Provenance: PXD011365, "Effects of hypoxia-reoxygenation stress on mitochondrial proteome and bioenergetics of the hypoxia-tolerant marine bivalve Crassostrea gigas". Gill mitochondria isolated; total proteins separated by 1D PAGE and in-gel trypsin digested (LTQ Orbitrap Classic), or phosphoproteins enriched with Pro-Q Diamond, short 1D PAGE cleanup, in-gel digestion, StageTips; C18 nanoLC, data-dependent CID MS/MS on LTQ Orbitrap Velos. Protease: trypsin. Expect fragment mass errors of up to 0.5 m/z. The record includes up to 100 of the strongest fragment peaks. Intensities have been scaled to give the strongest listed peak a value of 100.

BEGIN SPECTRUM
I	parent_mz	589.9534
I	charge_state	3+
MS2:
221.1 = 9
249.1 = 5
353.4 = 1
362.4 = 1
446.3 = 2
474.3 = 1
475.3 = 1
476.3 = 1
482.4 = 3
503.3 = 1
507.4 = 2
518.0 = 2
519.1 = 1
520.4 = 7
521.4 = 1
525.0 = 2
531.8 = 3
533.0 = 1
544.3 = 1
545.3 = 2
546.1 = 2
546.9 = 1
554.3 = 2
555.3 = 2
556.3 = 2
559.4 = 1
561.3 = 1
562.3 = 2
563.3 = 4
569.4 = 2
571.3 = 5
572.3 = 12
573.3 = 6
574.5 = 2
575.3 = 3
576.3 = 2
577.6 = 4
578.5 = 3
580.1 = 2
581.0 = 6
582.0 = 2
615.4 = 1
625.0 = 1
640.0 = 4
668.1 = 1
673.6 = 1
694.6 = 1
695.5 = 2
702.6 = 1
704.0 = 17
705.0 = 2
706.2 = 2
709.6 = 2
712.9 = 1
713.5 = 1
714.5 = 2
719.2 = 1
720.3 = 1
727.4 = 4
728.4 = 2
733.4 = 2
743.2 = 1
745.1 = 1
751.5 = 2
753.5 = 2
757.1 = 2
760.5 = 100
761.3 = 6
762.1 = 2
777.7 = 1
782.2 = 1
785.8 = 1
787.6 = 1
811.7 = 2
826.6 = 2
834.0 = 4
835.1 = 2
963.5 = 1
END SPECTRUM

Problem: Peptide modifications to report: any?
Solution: None to report.

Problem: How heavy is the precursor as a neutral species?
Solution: Take the m/z, subtract 1.00728, multiply what remains by 3, and you get 1766.838 Da.

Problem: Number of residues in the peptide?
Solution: The peptide is 15 residues long.

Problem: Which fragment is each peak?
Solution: y5 at 575.3, y8 2+ at 482.4, y11 2+ at 640.0, y12 2+ at 704.0, y13 2+ at 760.5, y14 2+ at 834.0, b2 at 249.1, b9 2+ at 531.8, a2 at 221.1

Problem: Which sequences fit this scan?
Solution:
1. TFIQDAEKEMEALDK, 99%

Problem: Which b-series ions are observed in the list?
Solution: b2 and b9.

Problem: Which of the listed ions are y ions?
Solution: y5, y8, y11, y12, y13 and y14.